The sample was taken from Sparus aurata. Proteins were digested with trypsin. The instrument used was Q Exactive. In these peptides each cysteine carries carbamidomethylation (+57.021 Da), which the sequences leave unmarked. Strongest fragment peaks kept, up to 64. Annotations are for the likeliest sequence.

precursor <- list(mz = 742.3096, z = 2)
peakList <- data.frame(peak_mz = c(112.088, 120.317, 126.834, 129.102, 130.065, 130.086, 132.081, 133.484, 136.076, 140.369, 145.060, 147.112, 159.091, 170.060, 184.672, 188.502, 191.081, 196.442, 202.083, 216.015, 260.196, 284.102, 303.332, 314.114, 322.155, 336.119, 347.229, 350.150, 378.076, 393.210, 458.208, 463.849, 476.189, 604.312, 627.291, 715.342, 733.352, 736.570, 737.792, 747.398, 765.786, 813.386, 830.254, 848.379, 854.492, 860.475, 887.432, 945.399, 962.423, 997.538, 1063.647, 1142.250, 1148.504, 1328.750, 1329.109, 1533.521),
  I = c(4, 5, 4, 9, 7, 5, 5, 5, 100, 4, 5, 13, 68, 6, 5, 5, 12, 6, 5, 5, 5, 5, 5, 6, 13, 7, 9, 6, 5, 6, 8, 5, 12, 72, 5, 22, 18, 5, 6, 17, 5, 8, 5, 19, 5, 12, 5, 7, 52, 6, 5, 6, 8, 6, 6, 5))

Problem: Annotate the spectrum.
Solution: y1 (147.112) | y2 (260.196) | y3 (347.229) | y5 (604.312) | y6 (733.352) | y7 (848.379) | y8 (962.423) | y9 (1148.504) | b3 (336.119) | y1-H2O (129.102) | y1-NH3 (130.086) | y6-H2O (715.342) | y8-NH3 (945.399) | a2 (145.060) | YW-CO internal (322.155) | YW internal (350.150) | PCSL internal (458.208) | Y immonium (136.076) | W immonium (159.091)

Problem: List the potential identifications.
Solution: GDYWNDEPCSLK, 99%

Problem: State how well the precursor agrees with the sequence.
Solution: m/z calculated: 742.3115. Resulting error: -2.6 ppm.

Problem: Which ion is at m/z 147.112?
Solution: You are looking at y1 at m/z 147.112, which corresponds to the last residue (K), charge 1+.

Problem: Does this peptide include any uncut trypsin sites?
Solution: Count: 0.